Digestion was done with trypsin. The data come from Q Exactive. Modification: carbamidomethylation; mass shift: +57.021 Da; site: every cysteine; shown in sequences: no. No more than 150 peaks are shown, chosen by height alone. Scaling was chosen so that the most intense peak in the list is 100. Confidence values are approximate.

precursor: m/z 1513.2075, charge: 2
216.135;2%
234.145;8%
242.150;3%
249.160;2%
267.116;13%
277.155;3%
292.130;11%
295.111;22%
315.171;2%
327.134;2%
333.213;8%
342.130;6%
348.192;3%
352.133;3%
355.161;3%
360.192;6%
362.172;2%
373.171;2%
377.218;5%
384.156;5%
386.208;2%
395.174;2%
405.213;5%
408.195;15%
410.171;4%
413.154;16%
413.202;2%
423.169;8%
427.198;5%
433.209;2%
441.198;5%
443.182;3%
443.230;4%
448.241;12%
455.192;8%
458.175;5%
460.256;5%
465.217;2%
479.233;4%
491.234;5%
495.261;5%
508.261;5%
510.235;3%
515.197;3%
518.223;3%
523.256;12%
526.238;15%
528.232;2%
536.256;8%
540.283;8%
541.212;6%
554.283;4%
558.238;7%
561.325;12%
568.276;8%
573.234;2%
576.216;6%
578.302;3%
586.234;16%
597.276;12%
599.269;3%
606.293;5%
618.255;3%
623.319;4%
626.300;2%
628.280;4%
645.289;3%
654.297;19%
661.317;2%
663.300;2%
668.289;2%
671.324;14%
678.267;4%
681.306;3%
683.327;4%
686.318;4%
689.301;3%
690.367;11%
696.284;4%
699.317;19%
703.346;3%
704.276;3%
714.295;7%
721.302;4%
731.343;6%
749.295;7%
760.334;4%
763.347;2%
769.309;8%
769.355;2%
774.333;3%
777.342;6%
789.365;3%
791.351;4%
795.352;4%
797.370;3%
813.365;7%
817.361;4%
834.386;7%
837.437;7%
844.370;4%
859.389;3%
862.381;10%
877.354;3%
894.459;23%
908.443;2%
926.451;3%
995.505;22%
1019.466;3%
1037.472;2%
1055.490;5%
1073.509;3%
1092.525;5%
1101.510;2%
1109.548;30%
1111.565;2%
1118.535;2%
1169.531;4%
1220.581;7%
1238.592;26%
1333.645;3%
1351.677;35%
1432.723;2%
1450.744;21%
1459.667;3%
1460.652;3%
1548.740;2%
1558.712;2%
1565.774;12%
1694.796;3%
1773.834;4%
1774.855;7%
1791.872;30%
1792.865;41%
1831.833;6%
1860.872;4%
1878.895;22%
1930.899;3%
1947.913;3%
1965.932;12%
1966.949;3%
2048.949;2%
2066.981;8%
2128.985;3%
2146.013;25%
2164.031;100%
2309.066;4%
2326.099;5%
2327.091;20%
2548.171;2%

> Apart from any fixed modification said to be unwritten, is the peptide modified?
No, none.

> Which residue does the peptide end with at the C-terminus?
Lysine, i.e. K.

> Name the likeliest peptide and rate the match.
MYLAGYYPTSSPEDVLENTGFELDVSK, almost certain, 99%

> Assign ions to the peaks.
216.135 [y(2)-H2O]; 234.145 [y(2)]; 242.150 [int(LAG)]; 249.160 [int(YL-CO)]; 267.116 [a(2)]; 277.155 [int(YL)]; 292.130 [int(AGY)]; 295.111 [b(2)]; 327.134 [int(YY)]; 333.213 [y(3)]; 342.130 [int(PED)]; 348.192 [int(YLA)]; 362.172 [int(YPT)]; 373.171 [int(PTSS)]; 384.156 [int(GYY)]; 405.213 [int(YLAG)]; 408.195 [b(3)]; 441.198 [int(PEDV)]; 448.241 [y(4)]; 455.192 [int(AGYY)]; 479.233 [b(4)]; 508.261 [a(5)]; 536.256 [b(5)]; 554.283 [int(PEDVL)]; 561.325 [y(5)]; 599.269 [int(PTSSPE)]; 671.324 [a(6)]; 681.306 [b(6)-H2O]; 683.327 [int(PEDVLE)]; 690.367 [y(6)]; 699.317 [b(6)]; 834.386 [a(7)]; 837.437 [y(7)]; 844.370 [b(7)-H2O]; 862.381 [b(7)]; 894.459 [y(8)]; 995.505 [y(9)]; 1073.509 [y(20)-H2O++]; 1092.525 [y(10)-NH3]; 1109.548 [y(10)]; 1220.581 [y(11)-H2O]; 1238.592 [y(11)]; 1351.677 [y(12)]; 1432.723 [y(13)-H2O]; 1450.744 [y(13)]; 1460.652 [b(13)]; 1548.740 [y(14)-NH3]; 1565.774 [y(14)]; 1774.855 [y(16)-NH3]; 1791.872 [y(16)]; 1792.865 [y(16) iso1]; 1860.872 [y(17)-H2O]; 1878.895 [y(17)]; 1947.913 [y(18)-H2O]; 1965.932 [y(18)]; 1966.949 [y(18) iso1]; 2066.981 [y(19)]; 2146.013 [y(20)-H2O]; 2164.031 [y(20)]; 2309.066 [y(21)-H2O]; 2327.091 [y(21)]